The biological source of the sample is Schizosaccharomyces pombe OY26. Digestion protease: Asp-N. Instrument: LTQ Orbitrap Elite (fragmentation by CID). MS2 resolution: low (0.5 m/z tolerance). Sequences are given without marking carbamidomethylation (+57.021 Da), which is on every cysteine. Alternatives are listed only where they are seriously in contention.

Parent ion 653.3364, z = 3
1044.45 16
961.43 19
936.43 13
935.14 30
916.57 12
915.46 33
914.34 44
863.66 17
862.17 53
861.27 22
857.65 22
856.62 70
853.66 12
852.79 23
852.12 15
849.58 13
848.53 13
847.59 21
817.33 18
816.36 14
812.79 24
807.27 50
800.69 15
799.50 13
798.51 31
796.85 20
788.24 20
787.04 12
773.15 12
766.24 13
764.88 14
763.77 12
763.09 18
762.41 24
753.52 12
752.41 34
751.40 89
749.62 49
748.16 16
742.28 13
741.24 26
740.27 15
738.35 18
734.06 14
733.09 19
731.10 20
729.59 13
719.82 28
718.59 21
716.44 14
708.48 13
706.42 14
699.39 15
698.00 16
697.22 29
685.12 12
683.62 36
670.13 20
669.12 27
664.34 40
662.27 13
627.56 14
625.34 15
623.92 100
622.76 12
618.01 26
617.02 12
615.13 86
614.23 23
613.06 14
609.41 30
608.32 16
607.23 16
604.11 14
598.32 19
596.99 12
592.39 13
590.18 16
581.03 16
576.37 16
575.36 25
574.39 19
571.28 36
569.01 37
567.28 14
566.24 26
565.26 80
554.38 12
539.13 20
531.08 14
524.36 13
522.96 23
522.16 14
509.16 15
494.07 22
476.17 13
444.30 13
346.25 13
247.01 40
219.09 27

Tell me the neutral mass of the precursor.
Take the m/z, subtract 1.00728, multiply what remains by 3, and you get 1956.987 Da.

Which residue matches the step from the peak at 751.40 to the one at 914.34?
The residue matching the gap of 162.94 is tyrosine (Y), residue mass 163.06.

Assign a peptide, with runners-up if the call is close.
DMVDKKVVEYSVAKEFA, probability 0.99

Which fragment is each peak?
219.09 → a(2) or y(2)-H2O
247.01 → b(2)
522.96 → b(9) 2+
565.26 → y(5)
566.24 → y(5) 13C
615.13 → y(16) 3+
623.92 → b(16) 3+
664.34 → y(6)
733.09 → b(13) 2+
749.62 → y(13) 2+
751.40 → y(7)
752.41 → y(7) 13C
796.85 → b(14) 2+
807.27 → y(14) 2+
816.36 → b(7)
856.62 → y(15) 2+
914.34 → y(8)
935.14 → b(16) 2+
1044.45 → b(9)

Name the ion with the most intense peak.
m/z: 623.92 | Ion: b(16) 3+ | Description: the first 16 residues (DMVDKKVVEYSVAKEF), charge 3+

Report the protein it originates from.
GTP-binding protein ypt1 (ypt1, P11620), residues 124 to 140.